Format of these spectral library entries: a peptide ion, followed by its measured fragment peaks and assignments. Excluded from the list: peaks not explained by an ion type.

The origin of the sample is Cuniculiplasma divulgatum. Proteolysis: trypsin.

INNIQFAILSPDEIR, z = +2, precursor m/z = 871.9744
342.174;41 b3+,
455.260;29 b4+,
583.317;19 b5+,
629.327;36 y5+,
716.360;84 y6+,
914.505;16 b8+,
942.525;27 y8+,
1013.567;85 y9+,
1027.595;24 b9+,
1160.638;84 y10+,
1288.696;100 y11+,
1742.949;24 precursor+
Match confidence: almost certain, 99%